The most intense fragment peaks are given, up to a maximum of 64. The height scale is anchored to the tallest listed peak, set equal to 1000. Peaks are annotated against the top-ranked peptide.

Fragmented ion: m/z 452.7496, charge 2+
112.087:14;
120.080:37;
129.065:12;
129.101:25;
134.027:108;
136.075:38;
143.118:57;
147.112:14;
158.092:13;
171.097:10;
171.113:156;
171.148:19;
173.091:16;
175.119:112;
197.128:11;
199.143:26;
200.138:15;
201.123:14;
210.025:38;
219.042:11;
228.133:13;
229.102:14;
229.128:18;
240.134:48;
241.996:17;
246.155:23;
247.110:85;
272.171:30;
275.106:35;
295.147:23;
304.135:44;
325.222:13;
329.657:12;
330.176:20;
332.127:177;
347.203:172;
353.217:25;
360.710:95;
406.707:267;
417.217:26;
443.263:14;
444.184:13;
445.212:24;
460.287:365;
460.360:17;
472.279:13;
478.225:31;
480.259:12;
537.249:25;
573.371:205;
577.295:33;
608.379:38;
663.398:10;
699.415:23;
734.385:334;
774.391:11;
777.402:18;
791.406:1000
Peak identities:
* 175.12 = y1 +R
* 246.16 = y2 +A
* 347.20 = y3 +T
* 460.29 = y4 +I
* 573.37 = y5 +I
* 734.39 = y6 +C[Carboxymethyl]
* 791.41 = y7 +G
* 171.11 = b2 +IG
* 332.13 = b3 +C[Carboxymethyl]
* 445.21 = b4 +I
* 158.09 = y1-NH3
* 229.13 = y2-NH3
* 330.18 = y3-NH3
* 443.26 = y4-NH3
* 143.12 = a2
* 304.14 = a3
* 417.22 = a4
* 173.09 = internal TA
* 219.04 = internal GC[Carboxymethyl]
* 247.11 = internal C[Carboxymethyl]I-CO
* 275.11 = internal C[Carboxymethyl]I
* 112.09 = immonium R-NH3
Putative IDs:
1) IGC[Carboxymethyl]IITAR: very strong
Theoretical neutral mass: 903.4848 Da
Error: -0.2 ppm
Cleavages seen: 7 of 7
Protein match: Aminoacyl tRNA synthase complex-interacting multifunctional protein 1 (AIMP1, Q12904)
Protein positions: 159-166
Protein's organism: Homo sapiens

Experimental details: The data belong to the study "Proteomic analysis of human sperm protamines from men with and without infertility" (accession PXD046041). The sample material stems from Homo sapiens. Recorded for this sample: material: sperm; extract: acid-extracted protamines, gel bands of protamine 1 and 2. Enzyme: trypsin. The experiment used Orbitrap Fusion Lumos as its mass spectrometer.